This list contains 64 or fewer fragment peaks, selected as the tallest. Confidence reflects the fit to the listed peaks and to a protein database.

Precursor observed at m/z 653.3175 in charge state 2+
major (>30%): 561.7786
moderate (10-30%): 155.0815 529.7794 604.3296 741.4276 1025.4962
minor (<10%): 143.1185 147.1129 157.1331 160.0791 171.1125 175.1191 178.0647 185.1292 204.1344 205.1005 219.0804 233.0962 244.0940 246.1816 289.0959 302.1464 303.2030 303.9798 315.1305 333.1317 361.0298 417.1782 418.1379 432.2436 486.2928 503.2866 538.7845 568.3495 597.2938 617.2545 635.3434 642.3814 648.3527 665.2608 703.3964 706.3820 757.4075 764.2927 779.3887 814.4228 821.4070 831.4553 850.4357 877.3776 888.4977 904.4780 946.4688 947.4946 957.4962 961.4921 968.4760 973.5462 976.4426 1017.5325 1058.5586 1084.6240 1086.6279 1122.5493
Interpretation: C[+57.0215]QEFPAVDALR, 90%
Mods: carbamidomethylation on C1
Elemental formula: C56H88N16O18S
Mass error: +1.6 ppm
Intensity explained: 10%
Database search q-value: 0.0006
From protein: Protein tyrosine phosphatase receptor type N2 (PTPRN2, F1MDF8)
Location: 60-70
Taxon: Bos taurus
Observed mass: 1304.620 Da
Order taken from the database: C1-Q2, P5-L10
Matched peaks: {"175.1191": "y1", "741.4276": "y7", "888.4977": "y8", "1017.5325": "y9", "289.0959": "b2", "418.1379": "b3"}
Looks chimeric with: MTDSFTEQADQVTAEVGK/3 at m/z 652.97, with y1 147.1129, y2 204.1344, b2 233.0962, y3 303.2030, y4 432.2436, y6 604.3296, y7 703.3964, y8 831.4553

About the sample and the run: The specimen is from Bos taurus. Experimental condition: material: hypothalamic arcuate nucleus. Cleaved with trypsin. How were the spectra acquired? On Q Exactive HF, using HCD.